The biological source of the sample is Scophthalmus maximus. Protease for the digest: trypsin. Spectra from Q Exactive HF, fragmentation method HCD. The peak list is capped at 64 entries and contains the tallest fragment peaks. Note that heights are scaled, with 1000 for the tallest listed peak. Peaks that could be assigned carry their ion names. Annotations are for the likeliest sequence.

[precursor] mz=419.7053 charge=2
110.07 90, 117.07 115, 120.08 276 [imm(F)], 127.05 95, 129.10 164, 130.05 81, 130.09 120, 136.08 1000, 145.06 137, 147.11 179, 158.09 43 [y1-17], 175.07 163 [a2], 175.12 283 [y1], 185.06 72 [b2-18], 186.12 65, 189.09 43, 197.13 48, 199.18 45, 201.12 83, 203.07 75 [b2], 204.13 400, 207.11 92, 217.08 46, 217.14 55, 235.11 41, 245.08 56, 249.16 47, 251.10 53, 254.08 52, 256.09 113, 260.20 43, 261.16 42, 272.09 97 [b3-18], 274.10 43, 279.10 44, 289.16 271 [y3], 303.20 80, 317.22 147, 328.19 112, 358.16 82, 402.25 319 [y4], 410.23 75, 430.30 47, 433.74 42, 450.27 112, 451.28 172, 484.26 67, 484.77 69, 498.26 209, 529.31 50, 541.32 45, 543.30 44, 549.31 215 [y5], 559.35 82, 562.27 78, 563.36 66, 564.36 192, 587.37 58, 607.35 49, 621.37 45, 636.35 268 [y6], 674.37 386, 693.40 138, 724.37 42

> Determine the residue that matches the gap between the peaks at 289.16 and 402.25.
The match is leucine or isoleucine (L/I): gap 113.09, residue mass 113.08.

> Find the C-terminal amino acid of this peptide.
Arginine, R.

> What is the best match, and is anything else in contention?
1. DSSFLGGR - very high

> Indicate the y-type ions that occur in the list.
y1, y3, y4, y5 and y6.

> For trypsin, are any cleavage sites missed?
It has none.

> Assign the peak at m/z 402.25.
The peak at m/z 402.25 belongs to y4, i.e. the last 4 residues (LGGR), charge 1+.

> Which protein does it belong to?
COMM domain-containing protein 5 (SMAX5B_019181, A0A2U9C7D4), residues 8 to 15; the same sequence is also encoded elsewhere (other genes: 1).